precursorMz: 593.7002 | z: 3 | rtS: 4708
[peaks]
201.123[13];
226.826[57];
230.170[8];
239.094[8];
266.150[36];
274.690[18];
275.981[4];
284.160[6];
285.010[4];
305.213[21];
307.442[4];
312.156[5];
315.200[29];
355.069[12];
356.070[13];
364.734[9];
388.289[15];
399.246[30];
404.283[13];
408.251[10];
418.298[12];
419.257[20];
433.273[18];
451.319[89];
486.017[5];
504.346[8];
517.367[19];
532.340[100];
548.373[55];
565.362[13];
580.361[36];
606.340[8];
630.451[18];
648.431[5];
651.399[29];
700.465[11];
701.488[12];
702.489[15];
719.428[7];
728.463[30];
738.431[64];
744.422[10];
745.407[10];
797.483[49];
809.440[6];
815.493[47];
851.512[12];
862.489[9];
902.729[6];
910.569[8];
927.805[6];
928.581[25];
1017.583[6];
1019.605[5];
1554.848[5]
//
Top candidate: (tmtpro)-NLPVSLISAEK(tmtpro)
Conf.: secure, 99%
PTMs: a TMTpro tag on the N-terminus and a TMTpro tag on K11; Chemical formula: C68[13C]14H141N15[15N]4O23; Calculated monoisotopic mass: 1778.0799 Da; Mass error: -0.6 ppm; Matched intensity: 55%; Backbone bonds with an ion: 9 of 10; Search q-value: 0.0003; Source protein: Uncharacterized protein (Bd3438, Q6MHU8); Location: 186-196; Organism: Bdellovibrio bacteriovorus; Measured neutral mass: 1778.079 Da; Order not shown by the fragments: P3-V4
Peak identities: 532.340 (b2) | 451.319 (y1) | 738.431 (y4) | 797.483 (b5-18) | 815.493 (b5) | 266.150 (int PVS-18) | 580.361 (y2) | 728.463 (b4) | 651.399 (y3) | 928.581 (b6) | 305.213 (intact tag) | 419.257 (b1) | 201.123 (int SL) | 851.512 (y5) | 700.465 (a4) | 504.346 (a2) | 910.569 (b6-18) | 284.160 (int PVS)

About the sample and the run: Source organism: Bdellovibrio bacteriovorus HD100. Sample conditions: strain: HD100 and K-12 MG1655; material: cell pellet; genotype: wild type; medium: Ca/HEPES buffer. Proteolytic enzyme: trypsin. Instrument = Orbitrap Fusion Lumos.